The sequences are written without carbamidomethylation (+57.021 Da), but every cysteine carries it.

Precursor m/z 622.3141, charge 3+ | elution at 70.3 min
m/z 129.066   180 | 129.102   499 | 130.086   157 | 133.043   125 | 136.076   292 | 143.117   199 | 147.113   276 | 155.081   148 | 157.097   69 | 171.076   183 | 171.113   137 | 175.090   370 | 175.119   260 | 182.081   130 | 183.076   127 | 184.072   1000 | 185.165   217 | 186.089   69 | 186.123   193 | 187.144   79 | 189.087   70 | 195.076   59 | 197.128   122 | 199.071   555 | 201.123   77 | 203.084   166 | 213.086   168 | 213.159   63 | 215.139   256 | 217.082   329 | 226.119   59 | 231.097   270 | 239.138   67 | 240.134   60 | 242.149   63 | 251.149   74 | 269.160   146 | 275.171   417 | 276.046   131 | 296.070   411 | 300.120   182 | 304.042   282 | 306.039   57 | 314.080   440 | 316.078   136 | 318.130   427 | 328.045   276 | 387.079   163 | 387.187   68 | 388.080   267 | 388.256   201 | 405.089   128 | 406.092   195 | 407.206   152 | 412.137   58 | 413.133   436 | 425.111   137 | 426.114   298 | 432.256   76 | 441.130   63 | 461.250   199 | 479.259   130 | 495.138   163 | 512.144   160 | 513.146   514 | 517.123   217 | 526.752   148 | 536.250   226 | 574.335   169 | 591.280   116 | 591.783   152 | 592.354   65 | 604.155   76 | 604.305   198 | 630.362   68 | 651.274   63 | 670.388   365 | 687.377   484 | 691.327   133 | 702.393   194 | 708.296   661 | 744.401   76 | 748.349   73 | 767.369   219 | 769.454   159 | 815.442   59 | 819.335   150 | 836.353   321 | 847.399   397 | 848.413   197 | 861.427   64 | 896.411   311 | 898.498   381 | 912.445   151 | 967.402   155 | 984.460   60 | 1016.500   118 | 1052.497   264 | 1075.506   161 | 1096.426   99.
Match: KIKGGSVVEMQGDEMTR (confidence 90%)
Elemental formula: C76H133N23O27S2
Precursor mass error: +1.2 ppm
Share of listed intensity explained: 10%
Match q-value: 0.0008
Protein match: Isocitrate dehydrogenase [NADP] (Idh1, Q3TJ51)
Location: 4-20
Observed mass: 1863.920 Da
Order not fixed by the main ion series: K1-V8, M15-T16
Assignments: 708.30 y6+, 836.35 y7+, 175.12 y1+, 536.25 y4+, 967.40 y8+, 407.21 y3+, 819.34 y7-NH3+, 1096.43 y9+, 651.27 y5+

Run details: Species sampled: Mus musculus. Recorded for this sample: material: whole brain lysate immunoprecipitate; treatment: anti-Gαo IP, GTPγS; dose: 100 µM nucleotide; extract: gel plug in-gel tryptic digest. Digestion was done with trypsin. Acquisition was done on Q Exactive Plus.